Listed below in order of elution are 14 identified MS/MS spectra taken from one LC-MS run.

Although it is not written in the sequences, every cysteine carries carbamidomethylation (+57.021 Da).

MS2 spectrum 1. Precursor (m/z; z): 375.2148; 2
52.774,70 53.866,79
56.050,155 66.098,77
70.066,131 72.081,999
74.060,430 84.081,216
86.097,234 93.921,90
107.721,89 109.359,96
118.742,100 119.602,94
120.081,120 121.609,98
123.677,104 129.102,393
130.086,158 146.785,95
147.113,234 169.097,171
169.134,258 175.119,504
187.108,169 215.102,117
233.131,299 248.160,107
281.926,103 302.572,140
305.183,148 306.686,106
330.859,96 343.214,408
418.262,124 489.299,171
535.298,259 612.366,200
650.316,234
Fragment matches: y1 at 147.113, y2 at 248.160, y3 at 305.183, y4 at 418.262, y5 at 489.299, y1-18 at 129.102, y1-17 at 130.086, a2 at 233.131, precursor-64^2 at 343.214, imm T at 74.060, imm K-17 at 84.081, imm L/I at 86.097
Putative IDs: {"M[Oxidation]LALGTK": "99%"}
Calculated monoisotopic mass: 748.4153 Da
Precursor error: -0.4 ppm
Cleavages seen: 5 of 6
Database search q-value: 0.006
Measured neutral mass: 748.415 Da

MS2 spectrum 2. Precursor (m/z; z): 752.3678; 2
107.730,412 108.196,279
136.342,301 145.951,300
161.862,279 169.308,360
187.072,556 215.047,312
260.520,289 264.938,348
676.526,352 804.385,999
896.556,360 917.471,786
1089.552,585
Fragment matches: y7 at 804.385, y8 at 917.471, y10 at 1089.552, b2 at 187.072
Putative IDs: {"GEVETAISQNEAQK": "90%"}
Calculated monoisotopic mass: 1502.7213 Da
Precursor error: -0.1 ppm
Cleavages seen: 4 of 13
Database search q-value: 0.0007
Measured neutral mass: 1502.721 Da

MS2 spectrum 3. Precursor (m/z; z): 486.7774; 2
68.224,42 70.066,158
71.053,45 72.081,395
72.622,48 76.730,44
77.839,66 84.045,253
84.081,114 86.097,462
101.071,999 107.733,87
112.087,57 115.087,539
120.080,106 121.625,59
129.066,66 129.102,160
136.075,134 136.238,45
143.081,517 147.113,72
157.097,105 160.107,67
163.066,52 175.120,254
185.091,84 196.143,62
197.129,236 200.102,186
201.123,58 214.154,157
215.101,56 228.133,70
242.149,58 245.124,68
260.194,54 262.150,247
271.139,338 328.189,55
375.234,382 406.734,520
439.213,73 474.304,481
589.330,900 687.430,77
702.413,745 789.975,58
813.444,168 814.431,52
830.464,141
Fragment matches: y1 at 175.120, y2 at 262.150, y3 at 375.234, y4 at 474.304, y5 at 589.330, y6 at 702.413, y7 at 830.464, b2 at 143.081, b3 at 271.139, y2-17 at 245.124, y7-17 at 813.444, y7-18^2 at 406.734, a2 at 115.087, AQ internal at 200.102, LS internal at 201.123, QI-28 internal at 214.154, DV internal at 215.101, QI internal at 242.149, IDV internal at 328.189, imm V at 72.081, imm Q-17 at 84.045, imm L/I at 86.097, imm Q at 101.071, imm R-17 at 112.087
Putative IDs: {"AAQIDVLSR": "99%"}
Calculated monoisotopic mass: 971.5400 Da
Precursor error: +0.3 ppm
Cleavages seen: 7 of 8
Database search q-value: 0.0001
Measured neutral mass: 971.540 Da

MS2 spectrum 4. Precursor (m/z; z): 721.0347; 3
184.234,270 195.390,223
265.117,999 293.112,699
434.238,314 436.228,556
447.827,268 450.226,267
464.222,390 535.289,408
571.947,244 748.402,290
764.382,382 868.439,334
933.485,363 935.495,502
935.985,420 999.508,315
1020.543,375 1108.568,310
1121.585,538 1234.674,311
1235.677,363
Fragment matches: y3 at 434.238, y4 at 535.289, y9 at 1020.543, y10 at 1121.585, y11 at 1234.674, y19^2 at 999.508, b2 at 293.112, b9^2 at 464.222, b15^2 at 764.382, a2 at 265.117, y11 M+1 at 1235.677
Putative IDs: {"YESGKGPHAITSGIEVTWTK": "90%"}
Calculated monoisotopic mass: 2160.0851 Da
Precursor error: -1.3 ppm
Cleavages seen: 8 of 19
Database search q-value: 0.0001
Measured neutral mass: 2160.082 Da

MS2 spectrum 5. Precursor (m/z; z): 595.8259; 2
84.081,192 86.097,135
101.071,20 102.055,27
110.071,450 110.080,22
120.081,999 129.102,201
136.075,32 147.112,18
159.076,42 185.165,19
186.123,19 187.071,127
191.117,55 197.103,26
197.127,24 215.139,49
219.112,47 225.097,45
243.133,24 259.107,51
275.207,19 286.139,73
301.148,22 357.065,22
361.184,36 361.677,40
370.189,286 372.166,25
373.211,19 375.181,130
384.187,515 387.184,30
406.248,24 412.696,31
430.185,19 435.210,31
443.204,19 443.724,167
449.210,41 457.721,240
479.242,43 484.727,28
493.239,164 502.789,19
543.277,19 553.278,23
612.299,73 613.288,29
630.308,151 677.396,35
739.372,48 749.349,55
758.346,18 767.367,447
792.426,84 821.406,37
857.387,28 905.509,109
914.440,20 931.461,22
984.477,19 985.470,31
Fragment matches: y1 at 147.112, y2 at 275.207, y3 at 406.248, y6 at 677.396, y7 at 792.426, y8 at 905.509, y9^2 at 502.789, b2 at 187.071, b3 at 286.139, y1-18 at 129.102, a2 at 159.076, imm K-17 at 84.081, imm L/I at 86.097
Putative IDs: {"DAVLDSLAMKK": "90%"}
Calculated monoisotopic mass: 1189.6377 Da
Precursor error: -0.3 ppm
Cleavages seen: 7 of 10
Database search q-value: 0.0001
Measured neutral mass: 1189.637 Da

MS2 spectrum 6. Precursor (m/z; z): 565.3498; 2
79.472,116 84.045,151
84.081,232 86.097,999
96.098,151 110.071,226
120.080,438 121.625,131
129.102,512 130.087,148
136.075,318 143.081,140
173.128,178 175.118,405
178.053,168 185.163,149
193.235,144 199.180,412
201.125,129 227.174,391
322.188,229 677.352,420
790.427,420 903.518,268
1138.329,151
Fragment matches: y1 at 175.118, y6 at 677.352, y7 at 790.427, y8 at 903.518, b2 at 227.174, a2 at 199.180, imm Q-17 at 84.045, imm L/I at 86.097
Putative IDs: {"LLIIATTTQR": "90%"}
Calculated monoisotopic mass: 1128.6867 Da
Precursor error: -1.4 ppm
Cleavages seen: 4 of 9
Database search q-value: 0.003
Measured neutral mass: 1128.685 Da

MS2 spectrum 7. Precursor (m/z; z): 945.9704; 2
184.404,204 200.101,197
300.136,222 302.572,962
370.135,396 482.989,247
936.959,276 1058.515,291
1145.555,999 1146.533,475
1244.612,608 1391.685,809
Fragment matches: y9 at 1058.515, y10 at 1145.555, y11 at 1244.612, y12 at 1391.685, b4-17 at 370.135, precursor-18^2 at 936.959
Putative IDs: {"QSNGLFVSNVENEQAVR": "90%"}
Calculated monoisotopic mass: 1889.9232 Da
Precursor error: +1.6 ppm
Cleavages seen: 4 of 16
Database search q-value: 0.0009
Measured neutral mass: 1889.926 Da

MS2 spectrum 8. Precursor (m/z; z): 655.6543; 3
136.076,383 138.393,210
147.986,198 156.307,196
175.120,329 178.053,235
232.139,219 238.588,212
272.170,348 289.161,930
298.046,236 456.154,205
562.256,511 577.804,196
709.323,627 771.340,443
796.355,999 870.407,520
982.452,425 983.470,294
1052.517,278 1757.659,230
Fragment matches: y1 at 175.120, y2 at 289.161, y5 at 562.256, y6 at 709.323, y7 at 796.355, y9 at 982.452, b7 at 771.340, b8 at 870.407, b10-18 at 1052.517
Putative IDs: {"FVGHTNDVLSVSFSADNR": "90%"}
Calculated monoisotopic mass: 1963.9388 Da
Precursor error: +1.2 ppm
Cleavages seen: 8 of 17
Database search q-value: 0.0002
Measured neutral mass: 1963.941 Da

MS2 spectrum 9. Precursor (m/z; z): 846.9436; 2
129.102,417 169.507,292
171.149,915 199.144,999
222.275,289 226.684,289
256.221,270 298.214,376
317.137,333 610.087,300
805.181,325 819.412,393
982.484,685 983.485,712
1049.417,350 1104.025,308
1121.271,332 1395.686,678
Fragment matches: y8 at 819.412, y9 at 982.484, y13 at 1395.686, b2 at 199.144, b3 at 298.214, y1-18 at 129.102, a2 at 171.149, y9 M+1 at 983.485
Putative IDs: {"VVVADNLYNSSAEALK": "90%"}
Calculated monoisotopic mass: 1691.8730 Da
Precursor error: -0.2 ppm
Cleavages seen: 4 of 15
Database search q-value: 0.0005
Measured neutral mass: 1691.873 Da

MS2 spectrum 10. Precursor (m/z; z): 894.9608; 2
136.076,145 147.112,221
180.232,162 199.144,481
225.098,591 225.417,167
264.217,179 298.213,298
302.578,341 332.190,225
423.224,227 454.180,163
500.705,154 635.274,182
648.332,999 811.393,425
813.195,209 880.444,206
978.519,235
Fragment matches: y1 at 147.112, y3 at 423.224, y5 at 648.332, y6 at 811.393, b2 at 225.098, b9 at 978.519, VV internal at 199.144, imm Y at 136.076
Putative IDs: {"HSIAEELVVYPQFEK": "90%"}
Calculated monoisotopic mass: 1787.9094 Da
Precursor error: -1.3 ppm
Cleavages seen: 5 of 14
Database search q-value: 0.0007
Measured neutral mass: 1787.907 Da

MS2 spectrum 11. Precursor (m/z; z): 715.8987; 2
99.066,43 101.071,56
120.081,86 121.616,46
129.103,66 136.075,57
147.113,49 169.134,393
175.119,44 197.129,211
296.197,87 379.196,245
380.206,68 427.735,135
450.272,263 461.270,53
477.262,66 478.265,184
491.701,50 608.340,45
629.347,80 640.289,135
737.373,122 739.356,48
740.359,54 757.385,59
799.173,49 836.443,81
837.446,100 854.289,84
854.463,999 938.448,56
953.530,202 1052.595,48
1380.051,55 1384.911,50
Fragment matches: y1 at 175.119, y5 at 629.347, y7 at 854.463, y7^2 at 427.735, y8 at 953.530, y8^2 at 477.262, y9 at 1052.595, b4 at 379.196, b5 at 478.265, y7-17 at 837.446, a5 at 450.272, PV-28 internal at 169.134, PV internal at 197.129, PVV internal at 296.197, imm Q at 101.071, imm F at 120.081
Putative IDs: {"[Gln->pyro-Glu]-QGLPVVPQGHLFR": "90%"}
Calculated monoisotopic mass: 1429.7830 Da
Precursor error: -0.1 ppm
Cleavages seen: 5 of 12
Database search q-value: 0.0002
Measured neutral mass: 1429.783 Da

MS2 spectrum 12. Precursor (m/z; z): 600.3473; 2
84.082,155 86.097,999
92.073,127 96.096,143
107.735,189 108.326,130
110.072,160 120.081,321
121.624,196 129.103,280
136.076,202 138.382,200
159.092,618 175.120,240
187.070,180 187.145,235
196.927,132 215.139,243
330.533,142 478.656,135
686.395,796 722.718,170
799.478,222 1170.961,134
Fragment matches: y1 at 175.120, y7 at 686.395, y8 at 799.478, b2 at 215.139, a2 at 187.145, imm L/I at 86.097, imm W at 159.092
Putative IDs: {"ITWIGLGNIGR": "90%"}
Calculated monoisotopic mass: 1198.6822 Da
Precursor error: -1.8 ppm
Cleavages seen: 4 of 10
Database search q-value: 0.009
Measured neutral mass: 1198.680 Da

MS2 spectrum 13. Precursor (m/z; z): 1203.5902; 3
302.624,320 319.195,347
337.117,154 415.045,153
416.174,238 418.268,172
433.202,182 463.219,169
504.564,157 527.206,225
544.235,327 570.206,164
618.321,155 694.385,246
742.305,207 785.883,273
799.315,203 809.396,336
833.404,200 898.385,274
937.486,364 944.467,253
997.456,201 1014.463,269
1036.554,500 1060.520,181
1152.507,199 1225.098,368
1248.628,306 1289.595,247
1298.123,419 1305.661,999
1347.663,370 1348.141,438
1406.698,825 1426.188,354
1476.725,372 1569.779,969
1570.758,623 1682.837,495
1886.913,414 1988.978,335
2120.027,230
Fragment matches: y3 at 319.195, y4 at 418.268, y6 at 694.385, y7 at 809.396, y8 at 937.486, y9 at 1036.554, y11 at 1248.628, y12 at 1305.661, y13 at 1406.698, y14 at 1569.779, y15 at 1682.837, y17 at 1886.913, y23^2 at 1298.123, y24^2 at 1347.663, b4 at 416.174, b5 at 544.235, b10 at 1014.463, y15-17^2 at 833.404, y23-17^2 at 1289.595, b5-17 at 527.206, b7-17 at 742.305, b8-17 at 799.315, b9-17 at 898.385, b10-17 at 997.456
Putative IDs: {"ATENQNTGVVFSEIMTGFIYTGPDVKDFEVATK": "90%"}
Calculated monoisotopic mass: 3607.7392 Da
Precursor error: +2.6 ppm
Cleavages seen: 16 of 32
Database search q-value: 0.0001
Measured neutral mass: 3607.749 Da

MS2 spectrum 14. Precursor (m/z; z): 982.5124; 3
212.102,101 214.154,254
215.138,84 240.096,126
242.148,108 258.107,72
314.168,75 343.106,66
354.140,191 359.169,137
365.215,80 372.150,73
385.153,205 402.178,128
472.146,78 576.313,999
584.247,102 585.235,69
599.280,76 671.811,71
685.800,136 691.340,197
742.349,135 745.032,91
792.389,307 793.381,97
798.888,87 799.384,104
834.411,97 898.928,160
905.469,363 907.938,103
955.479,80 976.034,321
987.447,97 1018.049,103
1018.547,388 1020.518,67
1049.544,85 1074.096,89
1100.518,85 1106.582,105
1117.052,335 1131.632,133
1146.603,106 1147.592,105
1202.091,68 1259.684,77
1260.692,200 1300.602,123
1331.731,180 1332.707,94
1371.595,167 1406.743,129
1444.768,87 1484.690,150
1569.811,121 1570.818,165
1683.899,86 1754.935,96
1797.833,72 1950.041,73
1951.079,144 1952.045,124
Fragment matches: y3 at 365.215, y5 at 576.313, y6 at 691.340, y7 at 792.389, y8 at 905.469, y9 at 1018.547, y10 at 1131.632, y11 at 1260.692, y12 at 1331.731, b2 at 242.148, b3 at 402.178, b17^2 at 907.938, b3-17 at 385.153, b5-17 at 599.280, b11-17^2 at 584.247, b13-17 at 1371.595, b13-18^2 at 685.800, b14-17 at 1484.690, b14-18^2 at 742.349, b15-18^2 at 798.888, b15-17^2 at 799.384, b16-18^2 at 834.411, b17-17 at 1797.833, b17-18^2 at 898.928, b18-18^2 at 955.479, a2 at 214.154, PN internal at 212.102, IT internal at 215.138, IAE internal at 314.168, PNF internal at 359.169
Putative IDs: {"QLCITSADGHTGFLIAELILTDPNFAK": "90%"}
Calculated monoisotopic mass: 2944.5004 Da
Precursor error: +5.1 ppm
Cleavages seen: 11 of 26
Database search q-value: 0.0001
Measured neutral mass: 2944.515 Da

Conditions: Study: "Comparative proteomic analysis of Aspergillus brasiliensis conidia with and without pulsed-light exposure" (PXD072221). Taxonomy: Aspergillus brasiliensis CBS 101740. Shotgun proteomics compared Aspergillus brasiliensis conidia exposed to a high-fluence pulsed-light treatment (xenon lamp) with untreated conidia, to assess molecular alterations such as oxidative damage. Four biological replicates per condition, label-free. Sample conditions: strain: CBS 101740; material: conidia; treatment: pulsed light; dose: 1.24 J/cm2. Digestion enzyme: trypsin. The mass spectrometer was Q Exactive HF.